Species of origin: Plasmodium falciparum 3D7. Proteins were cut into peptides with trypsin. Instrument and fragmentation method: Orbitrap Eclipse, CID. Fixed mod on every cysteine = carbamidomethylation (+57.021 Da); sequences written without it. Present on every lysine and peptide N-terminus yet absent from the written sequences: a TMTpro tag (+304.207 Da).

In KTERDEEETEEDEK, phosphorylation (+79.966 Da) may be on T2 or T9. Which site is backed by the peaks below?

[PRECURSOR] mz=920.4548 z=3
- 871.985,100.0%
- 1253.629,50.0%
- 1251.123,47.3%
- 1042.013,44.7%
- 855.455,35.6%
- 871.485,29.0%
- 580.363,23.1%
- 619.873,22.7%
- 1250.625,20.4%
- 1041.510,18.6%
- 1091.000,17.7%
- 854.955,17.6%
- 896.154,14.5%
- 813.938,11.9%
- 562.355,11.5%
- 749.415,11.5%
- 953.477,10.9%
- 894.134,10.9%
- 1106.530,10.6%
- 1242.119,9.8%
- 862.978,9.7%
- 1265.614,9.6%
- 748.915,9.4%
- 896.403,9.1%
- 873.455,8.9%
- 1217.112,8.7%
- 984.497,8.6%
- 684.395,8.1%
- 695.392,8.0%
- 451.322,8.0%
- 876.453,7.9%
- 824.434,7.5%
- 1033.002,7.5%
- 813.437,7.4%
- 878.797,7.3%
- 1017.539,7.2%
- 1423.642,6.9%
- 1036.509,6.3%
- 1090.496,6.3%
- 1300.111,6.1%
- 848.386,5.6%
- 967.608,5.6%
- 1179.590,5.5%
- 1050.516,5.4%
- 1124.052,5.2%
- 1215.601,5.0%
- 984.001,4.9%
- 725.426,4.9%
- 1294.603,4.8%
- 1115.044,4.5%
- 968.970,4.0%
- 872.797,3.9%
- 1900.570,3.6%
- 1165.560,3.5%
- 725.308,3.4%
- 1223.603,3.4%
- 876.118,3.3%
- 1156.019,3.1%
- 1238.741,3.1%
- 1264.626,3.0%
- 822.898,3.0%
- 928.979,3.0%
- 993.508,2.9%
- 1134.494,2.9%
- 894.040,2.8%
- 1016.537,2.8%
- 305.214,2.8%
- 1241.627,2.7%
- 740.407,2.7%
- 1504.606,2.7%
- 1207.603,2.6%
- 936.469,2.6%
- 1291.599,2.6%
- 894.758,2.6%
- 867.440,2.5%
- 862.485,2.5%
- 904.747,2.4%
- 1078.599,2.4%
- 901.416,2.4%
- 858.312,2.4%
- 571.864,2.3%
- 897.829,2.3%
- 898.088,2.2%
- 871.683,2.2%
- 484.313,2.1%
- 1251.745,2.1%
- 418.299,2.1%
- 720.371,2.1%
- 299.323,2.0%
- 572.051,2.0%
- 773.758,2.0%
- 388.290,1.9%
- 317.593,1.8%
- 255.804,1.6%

For b5++ at 619.873, b6++ at 684.395 and b7++ at 748.915, T9 gives a match and placement on T2 gives none. The modified site is T9, giving KTERDEEET[Phospho]EEDEK.

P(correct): 0.99
Annotation:
- whole tag, 305.214
- y1, 451.322
- b3++, 484.313
- b4++, 562.355
- y2, 580.363
- b5++, 619.873
- b6++, 684.395
- y3, 695.392
- b7-NH3++, 740.407
- b7++, 748.915
- b7++ M+1, 749.415
- b8++, 813.437
- b8++ M+1, 813.938
- y4, 824.434
- b9-H3PO4++, 854.955
- b9-H3PO4++ M+1, 855.455
- y5, 953.477
- b3, 967.608
- b11-H3PO4++, 984.001
- b11-H3PO4++ M+1, 984.497
- y6-H3PO4, 1036.509
- b12-H3PO4++, 1041.510
- b12-H3PO4++ M+1, 1042.013
- b12++, 1090.496
- y6, 1134.494
- y7-H3PO4, 1165.560
- b5, 1238.741
- y8-H3PO4, 1294.603
- y9-H3PO4, 1423.642
- y9-NH3, 1504.606